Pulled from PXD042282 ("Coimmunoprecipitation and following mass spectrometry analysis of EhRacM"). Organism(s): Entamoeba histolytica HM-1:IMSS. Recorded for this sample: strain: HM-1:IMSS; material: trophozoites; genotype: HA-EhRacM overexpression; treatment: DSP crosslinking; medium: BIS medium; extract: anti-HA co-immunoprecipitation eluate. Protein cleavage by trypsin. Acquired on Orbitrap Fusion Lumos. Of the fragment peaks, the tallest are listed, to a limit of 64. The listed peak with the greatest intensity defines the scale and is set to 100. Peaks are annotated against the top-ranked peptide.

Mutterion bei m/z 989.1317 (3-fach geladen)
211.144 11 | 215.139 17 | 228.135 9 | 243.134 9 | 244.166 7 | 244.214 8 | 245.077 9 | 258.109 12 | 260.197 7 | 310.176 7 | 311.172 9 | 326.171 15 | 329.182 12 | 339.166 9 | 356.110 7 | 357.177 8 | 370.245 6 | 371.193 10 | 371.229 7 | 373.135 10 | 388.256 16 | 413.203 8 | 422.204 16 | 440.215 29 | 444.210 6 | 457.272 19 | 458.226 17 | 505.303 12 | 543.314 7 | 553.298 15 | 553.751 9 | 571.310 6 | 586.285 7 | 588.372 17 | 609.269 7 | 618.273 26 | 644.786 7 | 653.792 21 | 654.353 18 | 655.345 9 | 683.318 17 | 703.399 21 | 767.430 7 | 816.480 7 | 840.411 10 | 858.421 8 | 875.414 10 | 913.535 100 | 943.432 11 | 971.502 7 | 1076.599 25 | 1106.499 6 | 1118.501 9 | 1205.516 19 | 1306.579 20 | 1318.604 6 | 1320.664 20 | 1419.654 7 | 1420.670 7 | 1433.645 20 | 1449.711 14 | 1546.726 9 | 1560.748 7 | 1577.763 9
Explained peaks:
* 310.176 = y2
* 586.285 = y4
* 875.414 = y7
* 1118.501 = y9
* 1318.604 = y11
* 1433.645 = y12
* 1546.726 = y13
* 683.318 = b6
* 943.432 = b8
* 1106.499 = b9
* 553.751 = b9²⁺
* 618.273 = b10²⁺
* 1306.579 = b11
* 653.792 = b11²⁺
* 1419.654 = b12
* 609.269 = b10-H2O²⁺
* 644.786 = b11-H2O²⁺
* 444.210 = int. ISNE
Potential peptides:
- M(ox)TPTHVPYYEALIDISNETTSFEYK (prob. 0.99)
Modified residues: oxidation on M1
Chemical formula: C134H197N29O45S
Calculated mass: 2964.3739 Da
Error: -0.2 ppm
Matched intensity: 24%
Protein match: 4-alpha-glucanotransferase (EHI_148560, C4LT26)
Species: Entamoeba histolytica
Measured neutral mass: 2964.373 Da
Residues whose order the peaks leave open: M1-V6, P7-Y8, I15-S16, N17-E18, T19-S21, F22-E23, Y24-K25